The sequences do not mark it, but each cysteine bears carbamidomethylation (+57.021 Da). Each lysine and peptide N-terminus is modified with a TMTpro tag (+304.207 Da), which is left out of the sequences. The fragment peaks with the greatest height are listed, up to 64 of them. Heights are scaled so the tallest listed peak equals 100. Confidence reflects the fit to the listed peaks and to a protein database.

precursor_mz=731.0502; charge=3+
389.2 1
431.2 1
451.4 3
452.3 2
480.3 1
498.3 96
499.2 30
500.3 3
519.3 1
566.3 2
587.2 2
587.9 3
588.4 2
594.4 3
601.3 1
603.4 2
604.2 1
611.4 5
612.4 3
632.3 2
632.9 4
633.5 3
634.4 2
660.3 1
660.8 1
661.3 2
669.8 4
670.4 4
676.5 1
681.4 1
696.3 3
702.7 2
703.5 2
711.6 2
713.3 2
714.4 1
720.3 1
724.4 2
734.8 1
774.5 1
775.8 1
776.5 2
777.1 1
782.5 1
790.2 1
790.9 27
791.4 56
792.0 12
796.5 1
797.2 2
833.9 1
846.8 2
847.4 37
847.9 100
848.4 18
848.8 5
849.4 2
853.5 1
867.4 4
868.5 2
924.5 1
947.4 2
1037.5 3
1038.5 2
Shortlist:
* FAASWGIDDAELIPPER (confidence 0.99)
Theoretical neutral mass: 2190.1282 Da
Protein: Dimethylglycine oxidase (KY5_1140, A0A291Q3R3)
Residues: 111-127
Taxon: Streptomyces formicae
Precursor neutral mass: 2190.129 Da
Specificity: one end was not made by the enzyme
Matched peaks:
* 847.9 = b13++
* 498.3 = y4+
* 499.2 = y4+ isotope
* 611.4 = y5+
* 669.8 = b10++
* 867.4 = b5+
* 1037.5 = b7+
* 612.4 = y5+ isotope
* 1038.5 = b7+ isotope
* 566.3 = a3+
* 868.5 = b5+ isotope
* 452.3 = b1+

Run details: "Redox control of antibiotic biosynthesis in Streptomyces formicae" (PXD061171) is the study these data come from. The sample material stems from Streptomyces formicae. Experimental condition: material: whole-cell biomass; medium: SFM agar; time: 5 days growth. Digest: trypsin. Setup: Orbitrap Eclipse, CID. Fragment tolerance: 0.5 m/z.